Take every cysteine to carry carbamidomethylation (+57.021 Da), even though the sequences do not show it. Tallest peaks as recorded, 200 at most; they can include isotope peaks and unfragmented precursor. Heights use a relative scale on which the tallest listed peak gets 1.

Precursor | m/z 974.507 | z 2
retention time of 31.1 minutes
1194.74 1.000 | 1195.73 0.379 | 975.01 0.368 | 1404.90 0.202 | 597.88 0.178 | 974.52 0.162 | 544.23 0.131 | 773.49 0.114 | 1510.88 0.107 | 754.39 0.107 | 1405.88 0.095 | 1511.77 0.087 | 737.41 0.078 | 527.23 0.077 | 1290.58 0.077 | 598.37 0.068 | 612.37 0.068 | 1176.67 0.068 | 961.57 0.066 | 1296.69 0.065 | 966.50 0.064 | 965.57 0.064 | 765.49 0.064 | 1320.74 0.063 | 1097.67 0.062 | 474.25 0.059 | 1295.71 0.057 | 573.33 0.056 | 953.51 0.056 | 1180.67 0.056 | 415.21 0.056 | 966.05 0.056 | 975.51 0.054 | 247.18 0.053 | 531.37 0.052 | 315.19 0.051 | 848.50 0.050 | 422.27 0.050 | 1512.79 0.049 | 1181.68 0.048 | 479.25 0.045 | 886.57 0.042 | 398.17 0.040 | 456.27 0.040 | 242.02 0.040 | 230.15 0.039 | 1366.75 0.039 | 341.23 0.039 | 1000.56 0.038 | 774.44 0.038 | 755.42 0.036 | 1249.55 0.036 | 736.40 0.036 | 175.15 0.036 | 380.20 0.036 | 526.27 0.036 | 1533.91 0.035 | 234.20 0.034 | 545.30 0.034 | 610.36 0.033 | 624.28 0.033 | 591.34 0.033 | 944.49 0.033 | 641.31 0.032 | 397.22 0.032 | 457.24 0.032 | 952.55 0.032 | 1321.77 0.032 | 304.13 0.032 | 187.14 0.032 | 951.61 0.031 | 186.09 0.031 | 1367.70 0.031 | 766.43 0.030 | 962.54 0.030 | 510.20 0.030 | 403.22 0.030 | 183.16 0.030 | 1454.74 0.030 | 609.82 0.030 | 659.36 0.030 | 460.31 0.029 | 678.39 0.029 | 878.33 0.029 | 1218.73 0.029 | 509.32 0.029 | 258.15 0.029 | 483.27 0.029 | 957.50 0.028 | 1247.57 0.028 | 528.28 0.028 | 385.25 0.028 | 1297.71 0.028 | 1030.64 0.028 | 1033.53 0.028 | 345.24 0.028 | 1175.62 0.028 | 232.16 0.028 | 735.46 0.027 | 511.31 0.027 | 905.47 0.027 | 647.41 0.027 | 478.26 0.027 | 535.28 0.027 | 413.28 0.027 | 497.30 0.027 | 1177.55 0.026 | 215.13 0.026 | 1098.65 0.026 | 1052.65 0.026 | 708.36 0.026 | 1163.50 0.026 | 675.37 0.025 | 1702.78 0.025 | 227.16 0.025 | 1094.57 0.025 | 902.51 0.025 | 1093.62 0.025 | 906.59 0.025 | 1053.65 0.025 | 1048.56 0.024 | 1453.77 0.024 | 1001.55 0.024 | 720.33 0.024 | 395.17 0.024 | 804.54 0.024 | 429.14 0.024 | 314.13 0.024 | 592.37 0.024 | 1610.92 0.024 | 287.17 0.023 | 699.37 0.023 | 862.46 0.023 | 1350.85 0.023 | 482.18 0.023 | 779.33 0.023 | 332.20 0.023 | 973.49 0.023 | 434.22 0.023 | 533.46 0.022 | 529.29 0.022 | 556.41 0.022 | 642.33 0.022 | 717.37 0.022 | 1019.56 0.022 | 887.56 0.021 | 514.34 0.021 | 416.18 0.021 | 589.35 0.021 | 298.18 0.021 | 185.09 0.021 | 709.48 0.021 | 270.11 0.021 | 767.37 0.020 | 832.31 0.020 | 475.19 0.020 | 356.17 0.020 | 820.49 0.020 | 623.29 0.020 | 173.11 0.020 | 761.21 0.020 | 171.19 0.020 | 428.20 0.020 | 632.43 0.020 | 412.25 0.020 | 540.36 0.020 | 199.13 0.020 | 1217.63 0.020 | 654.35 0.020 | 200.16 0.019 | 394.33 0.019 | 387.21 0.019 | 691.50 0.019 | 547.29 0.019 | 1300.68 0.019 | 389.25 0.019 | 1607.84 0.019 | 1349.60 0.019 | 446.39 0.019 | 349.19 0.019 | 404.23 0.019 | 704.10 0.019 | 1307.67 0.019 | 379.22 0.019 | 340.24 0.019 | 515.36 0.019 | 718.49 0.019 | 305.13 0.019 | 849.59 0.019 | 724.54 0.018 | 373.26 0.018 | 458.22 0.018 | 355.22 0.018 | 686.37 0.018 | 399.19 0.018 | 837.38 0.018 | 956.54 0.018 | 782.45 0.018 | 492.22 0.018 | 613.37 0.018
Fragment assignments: 234.20 y2 +SK, 460.31 y4 +II, 589.35 y5 +E, 773.49 y7 +PS, 886.57 y8 +I, 1000.56 y9 +N, 1097.67 y10 +P, 1194.74 y11 +P, 597.88 y11^2, 1404.90 y13 +PI, 1533.91 y14 +E, 230.15 b2 +DN, 287.17 b3 +G, 415.21 b4 +Q, 544.23 b5 +E, 641.31 b6 +P, 754.39 b7 +I, 1175.62 b11, 659.36 y6-17, 1176.67 y11-18, 270.11 b3-17, 397.22 b4-18, 398.17 b4-17, 526.27 b5-18, 527.23 b5-17, 623.29 b6-18, 624.28 b6-17, 736.40 b7-18, 737.41 b7-17, 416.18 b4 iso1, 528.28 b5-17 iso1, 545.30 b5 iso1, 774.44 y7 iso1, 887.56 y8 iso1, 1001.55 y9 iso1, 1098.65 y10 iso1, 1177.55 y11-18 iso1, 1195.73 y11 iso1, 1405.88 y13 iso1
Candidates, best first:
* DNGQEPIPPNIPSEIISK (almost certain)
Elemental formula: C85H138N22O30; From protein: Phosphoribosylaminoimidazole-succinocarboxamide synthase (purC, A9A5G9); Species: Nitrosopumilus maritimus; Measured neutral mass: 1946.999 Da; Order taken from the database: D1-N2, P12-S13, S17-K18

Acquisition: Source organism: Nitrosopumilus maritimus SCM1. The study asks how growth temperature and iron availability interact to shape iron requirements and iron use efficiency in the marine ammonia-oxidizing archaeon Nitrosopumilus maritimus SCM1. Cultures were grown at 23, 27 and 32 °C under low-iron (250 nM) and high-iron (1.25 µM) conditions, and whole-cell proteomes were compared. Experimental condition: strain: SCM1; material: whole cells; medium: trace metal clean medium with 1 mM ammonia. For digestion, trypsin was used. Instrument of acquisition: Orbitrap Fusion. The fragment scans are low resolution (about ±0.5 m/z).